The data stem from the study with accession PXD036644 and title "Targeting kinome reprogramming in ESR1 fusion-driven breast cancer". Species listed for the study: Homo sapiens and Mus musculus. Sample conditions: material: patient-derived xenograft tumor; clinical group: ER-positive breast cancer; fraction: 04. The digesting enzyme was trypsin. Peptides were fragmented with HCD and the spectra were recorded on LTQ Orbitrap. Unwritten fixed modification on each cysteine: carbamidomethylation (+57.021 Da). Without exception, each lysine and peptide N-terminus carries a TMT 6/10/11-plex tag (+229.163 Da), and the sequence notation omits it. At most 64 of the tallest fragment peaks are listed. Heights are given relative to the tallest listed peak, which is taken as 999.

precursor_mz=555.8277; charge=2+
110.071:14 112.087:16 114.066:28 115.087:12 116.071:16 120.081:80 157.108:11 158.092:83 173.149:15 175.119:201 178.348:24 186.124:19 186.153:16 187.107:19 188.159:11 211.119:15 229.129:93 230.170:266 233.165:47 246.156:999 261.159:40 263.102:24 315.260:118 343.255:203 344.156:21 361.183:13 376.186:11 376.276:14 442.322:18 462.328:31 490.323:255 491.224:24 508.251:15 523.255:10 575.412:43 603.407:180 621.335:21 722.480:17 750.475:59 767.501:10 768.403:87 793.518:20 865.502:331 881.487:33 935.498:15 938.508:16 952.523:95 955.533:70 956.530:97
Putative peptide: IFIFDAR
ID confidence: confident, 99%
Modifications: only the fixed ones
Explained intensity: 85%
Observed mass: 1109.641 Da
Order not shown by the fragments: none
Fragment assignments:
immonium R-17: 112.087
immonium F: 120.081
y_1-18: 157.108
y_1-17: 158.092
y_1: 175.119
y_2-17: 229.129
intact tag: 230.170
internal FI-28: 233.165
y_2: 246.156
internal FI: 261.159
internal FD: 263.102
a_1: 315.260
b_1: 343.255
y_3-17: 344.156
y_3: 361.183
internal IFD: 376.186
a_2: 462.328
b_2: 490.323
y_4-17: 491.224
y_4: 508.251
internal FIFD: 523.255
a_3: 575.412
b_3: 603.407
y_5: 621.335
a_4: 722.480
b_4: 750.475
y_6: 768.403
b_5: 865.502